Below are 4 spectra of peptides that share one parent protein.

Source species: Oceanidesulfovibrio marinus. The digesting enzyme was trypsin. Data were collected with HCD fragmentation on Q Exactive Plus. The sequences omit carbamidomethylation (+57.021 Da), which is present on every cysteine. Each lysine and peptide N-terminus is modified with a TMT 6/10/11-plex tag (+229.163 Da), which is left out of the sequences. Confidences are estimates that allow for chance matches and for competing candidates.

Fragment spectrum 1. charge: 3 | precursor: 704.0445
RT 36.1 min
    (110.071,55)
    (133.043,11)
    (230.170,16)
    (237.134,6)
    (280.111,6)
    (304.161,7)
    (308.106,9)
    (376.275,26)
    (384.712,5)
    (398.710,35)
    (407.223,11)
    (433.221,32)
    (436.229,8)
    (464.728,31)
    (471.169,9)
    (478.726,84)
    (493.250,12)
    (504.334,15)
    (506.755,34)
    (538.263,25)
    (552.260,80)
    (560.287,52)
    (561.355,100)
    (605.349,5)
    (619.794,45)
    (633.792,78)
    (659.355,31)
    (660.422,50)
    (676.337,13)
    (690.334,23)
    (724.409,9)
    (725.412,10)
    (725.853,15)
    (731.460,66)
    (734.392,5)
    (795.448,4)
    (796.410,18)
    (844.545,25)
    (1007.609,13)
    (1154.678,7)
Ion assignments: 110.071 Imm-H, 133.043 Imm-C(cam), 230.170 cleaved tag, 237.134 VH internal, 280.111 CF-CO internal, 308.106 CF internal, 376.275 y1, 398.710 b5²⁺, 471.169 CFY internal, 478.726 b6²⁺, 504.334 y2, 552.260 b7²⁺, 560.287 b3, 561.355 y3, 633.792 b8²⁺, 659.355 b4, 660.422 y4, 690.334 b9²⁺, 725.853 b10²⁺, 731.460 y5, 796.410 b5, 844.545 y6, 1007.609 y7, 1154.678 y8
Candidate: NTDVHCFYIAVGQK (confidence 99%)

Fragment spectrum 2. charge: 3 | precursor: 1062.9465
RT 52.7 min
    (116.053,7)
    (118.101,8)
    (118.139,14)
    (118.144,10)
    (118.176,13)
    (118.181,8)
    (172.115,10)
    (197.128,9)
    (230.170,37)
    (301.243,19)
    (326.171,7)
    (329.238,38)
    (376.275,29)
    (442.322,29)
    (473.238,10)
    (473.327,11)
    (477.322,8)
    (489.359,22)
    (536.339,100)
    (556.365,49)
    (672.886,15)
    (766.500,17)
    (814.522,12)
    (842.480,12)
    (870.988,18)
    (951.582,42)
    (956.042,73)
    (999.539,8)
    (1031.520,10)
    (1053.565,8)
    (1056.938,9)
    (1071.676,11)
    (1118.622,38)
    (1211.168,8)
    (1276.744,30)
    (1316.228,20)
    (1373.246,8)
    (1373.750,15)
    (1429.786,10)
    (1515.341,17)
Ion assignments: 197.128 PV internal, 230.170 cleaved tag, 301.243 a1, 326.171 PID internal, 329.238 b1, 376.275 y1, 442.322 b2, 489.359 y2, 536.339 y7²⁺, 556.365 b3, 672.886 y10²⁺, 766.500 b5, 814.522 y5, 842.480 y13²⁺, 870.988 y14²⁺, 951.582 b7, 956.042 y16²⁺, 1056.938 parent-H2O³⁺, 1071.676 y7, 1118.622 y19²⁺, 1211.168 y21²⁺, 1276.744 b10, 1316.228 y23²⁺, 1373.246 y24²⁺, 1373.750 y24²⁺+i, 1429.786 y25²⁺
Candidate: VINPLGQPIDGLGPIEASDTRPVELK (confidence 99%)

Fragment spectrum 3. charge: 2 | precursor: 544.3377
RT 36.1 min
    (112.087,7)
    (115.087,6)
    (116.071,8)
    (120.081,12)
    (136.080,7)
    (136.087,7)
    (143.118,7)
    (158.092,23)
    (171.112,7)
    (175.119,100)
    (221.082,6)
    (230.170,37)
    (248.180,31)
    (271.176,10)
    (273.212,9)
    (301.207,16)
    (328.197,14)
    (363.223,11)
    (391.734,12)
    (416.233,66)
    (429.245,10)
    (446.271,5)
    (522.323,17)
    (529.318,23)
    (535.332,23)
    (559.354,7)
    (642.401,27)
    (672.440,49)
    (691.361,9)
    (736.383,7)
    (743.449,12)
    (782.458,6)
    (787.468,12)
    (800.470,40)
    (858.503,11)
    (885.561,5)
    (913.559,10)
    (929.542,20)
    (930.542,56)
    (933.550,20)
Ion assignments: 112.087 Imm-R-NH3, 143.118 GI-CO internal, 158.092 y1-NH3, 171.112 GI internal, 175.119 y1, 230.170 cleaved tag, 271.176 y2-NH3, 273.212 a1, 301.207 b1, 328.197 y3-NH3, 416.233 b2, 429.245 y4-NH3, 446.271 y4, 529.318 b3, 535.332 parent-H2O²⁺, 559.354 y5, 642.401 b4, 672.440 y6, 743.449 b5, 782.458 b6-H2O, 787.468 y7, 800.470 b6, 885.561 a7, 913.559 b7
Candidate: ADILTGIR (confidence 99%)

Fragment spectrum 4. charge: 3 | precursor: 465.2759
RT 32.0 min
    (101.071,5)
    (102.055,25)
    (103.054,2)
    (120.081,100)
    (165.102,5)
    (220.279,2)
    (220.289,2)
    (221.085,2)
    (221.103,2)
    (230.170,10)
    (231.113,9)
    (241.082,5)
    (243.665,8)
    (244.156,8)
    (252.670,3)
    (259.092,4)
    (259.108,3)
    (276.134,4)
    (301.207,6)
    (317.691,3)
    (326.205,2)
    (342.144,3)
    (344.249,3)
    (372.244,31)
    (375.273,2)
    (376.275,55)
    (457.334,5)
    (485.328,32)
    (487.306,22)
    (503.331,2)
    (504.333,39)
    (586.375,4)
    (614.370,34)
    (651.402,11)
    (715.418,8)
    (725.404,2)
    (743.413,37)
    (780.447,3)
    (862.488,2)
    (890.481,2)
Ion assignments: 101.071 Imm-Q, 102.055 Imm-E, 120.081 Imm-F, 230.170 cleaved tag, 241.082 EE-H2O internal, 244.156 y2-NH3²⁺, 252.670 y2²⁺, 259.092 EE internal, 276.134 FQ internal, 301.207 b1, 317.691 y3-NH3²⁺, 326.205 y3²⁺, 344.249 a2, 372.244 b2, 376.275 y1, 457.334 a3, 485.328 b3, 487.306 y2-NH3, 504.333 y2, 586.375 a4, 614.370 b4, 651.402 y3, 715.418 a5, 725.404 b5-H2O, 743.413 b5, 780.447 y4, 862.488 a6, 890.481 b6
Candidate: AAIEEFQK (confidence 99%)

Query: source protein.
ATP synthase subunit alpha (atpA, A0A6P1ZNI9).

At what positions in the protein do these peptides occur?
VINPLGQPIDGLGPIEASDTRPVELK (107-132), NTDVHCFYIAVGQK (188-201), ADILTGIR (469-476), AAIEEFQK (491-498).

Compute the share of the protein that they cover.
covered=56; length=502 residues; coverage=11%